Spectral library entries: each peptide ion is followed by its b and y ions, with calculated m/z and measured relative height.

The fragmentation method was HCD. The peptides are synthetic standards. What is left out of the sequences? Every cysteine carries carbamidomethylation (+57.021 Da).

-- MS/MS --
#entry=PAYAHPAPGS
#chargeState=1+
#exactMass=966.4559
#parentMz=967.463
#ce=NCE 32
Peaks
540.257=100.0 = b5
260.124=49.2 = y3
403.198=41.6 = b4
708.346=35.7 = b7
637.309=22.0 = b6
332.160=21.3 = b3
428.214=19.6 = y5
169.097=10.3 = b2
799.373=6.5 = y8
565.273=6.4 = y6
331.161=6.1 = y4

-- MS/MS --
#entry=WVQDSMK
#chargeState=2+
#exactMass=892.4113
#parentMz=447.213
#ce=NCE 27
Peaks
608.271=100.0 = y5
707.339=79.6 = y6
147.113=43.5 = y1
365.185=18.3 = y3
480.212=16.3 = y4
286.155=16.2 = b2
278.153=2.7 = y2
747.313=2.5 = b6

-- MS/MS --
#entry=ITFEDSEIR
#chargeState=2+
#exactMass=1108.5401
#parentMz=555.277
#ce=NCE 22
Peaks
895.416=100.0 = y7
215.139=73.6 = b2
448.211=50.3 = y7(2+)
748.347=26.2 = y6
996.463=25.3 = y8
619.305=21.4 = y5
498.735=18.4 = y8(2+)
504.278=7.8 = y4
491.250=6.3 = b4
288.203=6.0 = y2
175.119=4.2 = y1
606.277=3.4 = b5
417.246=1.8 = y3
362.207=1.7 = b3
822.352=1.5 = b7
935.436=1.2 = b8
693.309=0.6 = b6

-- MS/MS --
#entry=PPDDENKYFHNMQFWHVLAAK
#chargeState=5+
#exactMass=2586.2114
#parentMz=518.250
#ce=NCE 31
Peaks
402.271=100.0 = y4
425.167=80.0 = b4
501.340=71.0 = y5
147.113=61.1 = y1
622.273=55.4 = b10(2+)
453.198=55.2 = b11(3+)
289.187=47.3 = y3
638.398=47.3 = y6
554.209=47.0 = b5
218.150=42.7 = y2
597.964=38.6 = y14(3+)
319.703=35.0 = y6(2+)
696.300=33.9 = b16(3+)
494.587=26.8 = y12(3+)
672.848=24.4 = y11(2+)
615.826=22.7 = y10(2+)
415.184=22.1 = b10(3+)
543.610=20.7 = y13(3+)
486.277=20.4 = y8(2+)
553.743=16.6 = b9(2+)
550.306=15.7 = y9(2+)
882.378=15.4 = b14(2+)
741.377=15.0 = y12(2+)
824.478=14.7 = y7
975.417=14.2 = b15(2+)
798.376=13.7 = y19(3+)
412.742=13.6 = y7(2+)
640.663=13.0 = y15(3+)
971.546=12.3 = y8
679.294=12.2 = b11(2+)
310.140=11.8 = b3
808.844=11.6 = b13(2+)
790.697=10.6 = b19(3+)
539.565=10.5 = b13(3+)
668.252=10.0 = b6
104.051=9.5 = imm(M)
496.879=9.2 = b12(3+)
796.347=8.9 = b7
729.323=8.2 = b17(3+)
744.814=8.2 = b12(2+)
767.018=7.6 = b18(3+)
760.034=7.5 = y18(3+)
480.209=6.6 = b8(2+)
896.443=5.6 = y14(2+)
814.911=5.1 = y13(2+)
251.173=5.0 = y5(2+)
678.677=4.6 = y16(3+)
1099.605=4.1 = y9
650.614=3.1 = b15(3+)
195.113=2.7 = b2
410.887=2.7 = y10(3+)
1230.645=2.2 = y10
448.901=2.0 = y11(3+)

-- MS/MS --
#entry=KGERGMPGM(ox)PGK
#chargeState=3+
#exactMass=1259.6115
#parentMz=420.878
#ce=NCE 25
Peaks
566.766=100.0 = y11(2+)
301.187=32.9 = y3
480.723=25.3 = b9(2+)
602.297=19.0 = y6
147.113=14.2 = y1
538.255=12.1 = y10(2+)
557.760=11.1 = b11(2+)
301.652=9.8 = y6(2+)
204.134=8.2 = y2
659.329=8.0 = b6

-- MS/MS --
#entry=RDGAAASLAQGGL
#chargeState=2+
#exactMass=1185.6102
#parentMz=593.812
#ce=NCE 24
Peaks
813.421=100.0 = b9
742.384=98.0 = b8
941.480=82.0 = b10
499.754=55.8 = b11(2+)
445.241=50.8 = y5
528.265=49.8 = b12(2+)
374.203=48.9 = y4
246.145=47.4 = y3
132.102=31.7 = y1
407.214=27.5 = b9(2+)
471.231=27.0 = b5
542.268=25.4 = b6
189.123=22.6 = y2
371.696=21.2 = b8(2+)
629.300=20.4 = b7
998.501=19.6 = b11
1055.523=17.4 = b12
716.394=12.5 = y8
645.357=10.5 = y7
400.194=10.5 = b4
558.325=7.1 = y6

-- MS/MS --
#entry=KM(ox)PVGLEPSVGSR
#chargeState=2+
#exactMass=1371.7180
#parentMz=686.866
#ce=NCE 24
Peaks
1097.595=100.0 = y11
622.819=53.7 = y12(2+)
276.138=42.3 = b2
549.301=21.1 = y11(2+)
901.474=20.2 = y9
602.326=13.8 = y6
731.368=7.9 = y7
472.259=7.3 = b4
771.407=5.2 = b7
1244.630=5.1 = y12
642.364=4.1 = b6
1000.542=3.4 = y10
844.452=3.3 = y8
175.119=2.7 = y1
529.280=1.4 = b5

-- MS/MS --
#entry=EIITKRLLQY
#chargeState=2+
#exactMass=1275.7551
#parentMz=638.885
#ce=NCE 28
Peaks
921.552=100.0 = y7
517.821=87.3 = y8(2+)
1034.636=74.6 = y8
243.134=64.1 = b2
967.630=41.1 = b8
548.348=32.0 = b9(2+)
820.504=29.8 = y6
574.364=29.3 = y9(2+)
692.409=28.0 = y5
310.140=19.8 = y2
854.546=14.5 = b7
461.279=13.2 = y7(2+)
356.218=12.5 = b3
741.462=12.3 = b6
1095.688=5.9 = b9
457.266=5.8 = b4
484.319=4.9 = b8(2+)
182.081=3.6 = y1
423.224=3.1 = y3

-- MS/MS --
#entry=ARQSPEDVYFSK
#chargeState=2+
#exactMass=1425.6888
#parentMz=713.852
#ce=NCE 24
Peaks
784.358=100.0 = b7
1046.490=72.9 = b9
234.145=72.8 = y2
643.345=68.8 = y5
1193.559=61.1 = b10
883.427=59.7 = b8
381.213=50.3 = y3
1280.591=30.6 = b11
544.277=27.3 = y4
147.113=21.9 = y1
523.749=21.3 = b9(2+)
597.283=15.5 = b10(2+)
442.217=14.5 = b8(2+)
669.331=12.9 = b6
984.467=12.0 = y8
640.799=10.3 = b11(2+)
758.372=9.1 = y6
443.236=9.0 = b4
1199.558=8.6 = y10
228.146=6.9 = b2
1071.499=3.3 = y9

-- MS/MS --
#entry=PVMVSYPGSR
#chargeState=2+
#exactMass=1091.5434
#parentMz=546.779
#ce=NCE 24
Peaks
896.429=100.0 = y8
666.321=52.1 = y6
197.128=51.9 = b2
765.389=34.6 = y7
328.169=28.3 = b3
427.237=16.4 = b4
416.225=15.3 = y4
579.289=13.7 = y5
995.498=11.8 = y9
514.269=7.1 = b5
448.718=3.5 = y8(2+)
175.119=1.4 = y1
677.333=1.3 = b6
498.253=1.1 = y9(2+)
774.385=0.8 = b7

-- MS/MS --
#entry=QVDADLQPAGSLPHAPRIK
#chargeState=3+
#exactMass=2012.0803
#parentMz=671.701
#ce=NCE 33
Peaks
622.367=100.0 = y12(2+)
818.500=93.8 = y7
1243.727=49.2 = y12
409.753=31.1 = y7(2+)
513.351=29.6 = y4
584.388=23.2 = y5
1075.637=17.8 = y10
893.484=12.3 = y17(2+)
721.447=11.2 = y6
228.134=10.3 = b2
538.322=9.4 = y10(2+)
573.841=7.0 = y11(2+)
1146.674=6.3 = y11
800.452=5.9 = y15(2+)
931.584=5.6 = y8
1018.616=5.2 = y9
742.938=5.2 = y14(2+)
361.227=5.1 = y6(2+)
343.161=4.6 = b3
147.113=4.6 = y1
835.970=4.4 = y16(2+)
642.309=2.6 = b6
686.396=2.4 = y13(2+)
770.368=2.4 = b7
529.225=2.0 = b5
466.295=1.9 = y8(2+)